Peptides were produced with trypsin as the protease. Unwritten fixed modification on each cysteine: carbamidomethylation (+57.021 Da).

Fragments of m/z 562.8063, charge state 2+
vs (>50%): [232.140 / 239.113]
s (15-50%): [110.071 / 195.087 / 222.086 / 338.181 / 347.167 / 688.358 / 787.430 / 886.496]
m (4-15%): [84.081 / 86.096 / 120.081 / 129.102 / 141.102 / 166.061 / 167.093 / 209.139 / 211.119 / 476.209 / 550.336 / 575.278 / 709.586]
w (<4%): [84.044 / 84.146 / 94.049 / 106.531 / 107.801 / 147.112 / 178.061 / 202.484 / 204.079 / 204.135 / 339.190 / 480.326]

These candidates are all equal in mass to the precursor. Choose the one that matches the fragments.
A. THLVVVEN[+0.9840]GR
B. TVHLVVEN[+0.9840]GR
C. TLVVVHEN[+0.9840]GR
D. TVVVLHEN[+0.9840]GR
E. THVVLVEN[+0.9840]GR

Option E, THVVLVEN[+0.9840]GR. Matched b and y ions per candidate: 7 for A, 7 for B, 3 for C, 3 for D and 10 for E.

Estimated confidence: almost certain, 99%
Annotation: y2 at 232.140, y3 at 347.167, y4 at 476.209, y5 at 575.278, y6 at 688.358, y7 at 787.430, y8 at 886.496, b2 at 239.113, b3 at 338.181, b5 at 550.336, a2 at 211.119, imm(E-H2O) at 84.044, imm(L/I) at 86.096, imm(H) at 110.071